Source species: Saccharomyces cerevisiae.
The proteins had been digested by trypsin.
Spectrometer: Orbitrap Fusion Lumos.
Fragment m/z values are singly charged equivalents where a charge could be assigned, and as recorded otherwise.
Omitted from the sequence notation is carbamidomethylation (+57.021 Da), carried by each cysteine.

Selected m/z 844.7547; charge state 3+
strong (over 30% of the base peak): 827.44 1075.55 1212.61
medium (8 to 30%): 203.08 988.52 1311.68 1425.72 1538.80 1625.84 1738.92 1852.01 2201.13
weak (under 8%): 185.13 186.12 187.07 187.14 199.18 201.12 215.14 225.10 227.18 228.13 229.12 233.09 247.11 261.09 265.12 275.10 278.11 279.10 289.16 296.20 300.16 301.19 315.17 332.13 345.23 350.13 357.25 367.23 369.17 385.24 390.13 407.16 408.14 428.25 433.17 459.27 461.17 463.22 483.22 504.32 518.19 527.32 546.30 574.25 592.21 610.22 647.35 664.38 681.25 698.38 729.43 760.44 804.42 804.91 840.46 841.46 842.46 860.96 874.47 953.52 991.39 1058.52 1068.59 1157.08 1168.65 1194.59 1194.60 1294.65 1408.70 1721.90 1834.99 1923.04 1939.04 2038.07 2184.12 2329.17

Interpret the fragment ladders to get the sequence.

The precursor ion (m/z 844.7547, charge 3+) has a neutral mass of 2531.242 Da.

y ions: C-terminus first, starting mass water plus a proton (19.018):
y2 289.16: +270.14 = a gap that fits N + R (order open)
y4 459.27: +170.11 = a gap that fits A + V, or G + L/I (order open)
y5 546.30: +87.03 = S
y6 647.35: +101.05 = T
y7 760.44: +113.09 = L/I
y8 874.47: +114.03 = N
y9 988.52: +114.05 = N
y10 1075.55: +87.03 = S
y11 1212.61: +137.06 = H
y12 1311.68: +99.07 = V
y13 1425.72: +114.04 = N
y14 1538.80: +113.08 = L/I
y15 1625.84: +87.04 = S
y16 1738.92: +113.08 = L/I
y17 1852.01: +113.09 = L/I
y18 1923.04: +71.03 = A
y19 2038.07: +115.03 = D
y20 2201.13: +163.06 = Y
Taking the last y ion from MH+ leaves 331.12 = an unread stretch

The b ions, taken from the N-terminus, build up from a proton (1.007):
b2 203.08: +202.07 = a gap that fits A + M, or D + S (order open)
b3 332.13: +129.05 = E
b5 610.22: +278.09 = a gap that fits D + Y, or F + M, or M + M(+15.99) (order open)
b6 681.25: +71.03 = A

Together the steps give [202.07]EYDALLSLNVHSNNLTS[170.11][270.14], with each open stretch written as its mass. Read L as L or I.

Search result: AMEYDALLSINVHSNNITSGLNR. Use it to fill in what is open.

202.07 Da is AM, whose residues add up to 202.078.
170.11 Da is GL, whose residues add up to 170.106.
270.14 Da is NR, whose residues add up to 270.144.
Calculated mass 2531.244 Da; observed 2531.242 Da.

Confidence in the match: 99%
Ion assignments:
y11: 1212.61
y10: 1075.55
y15: 1625.84
y13: 1425.72
y16: 1738.92
b2: 203.08
y12: 1311.68
y20: 2201.13
y17: 1852.01
y9: 988.52
y14: 1538.80
y18: 1923.04
y6: 647.35
y19: 2038.07
b3: 332.13
y16-NH3: 1721.90
internal-EYD-H2O: 390.13
internal-SIN: 315.17
internal-YDA: 350.13
y20-NH3: 2184.12
internal-ME: 261.09
y8: 874.47
internal-DAL: 300.16
y5: 546.30
y11-H2O: 1194.60
y17-NH3: 1834.99
y15-NH3^2+: 804.91
internal-IT-CO: 187.14
internal-YD: 279.10
y7: 760.44
internal-YDAL: 463.22
internal-LS: 201.12
internal-EYD: 408.14
y10-NH3: 1058.52
internal-ALLS: 385.24
internal-IN: 228.13
internal-AL: 185.13
b6: 681.25
y13-NH3: 1408.70
internal-LSIN: 428.25
y4: 459.27
internal-DA: 187.07
y18-NH3^2+: 953.52
b5-H2O: 592.21
y21-NH3^2+: 1157.08
internal-IT: 215.14
y15-H2O^2+: 804.42
y12-NH3: 1294.65
b5: 610.22
internal-LL: 227.18
y2: 289.16
internal-LL-CO: 199.18
internal-HS: 225.10
y16-H2O^2+: 860.96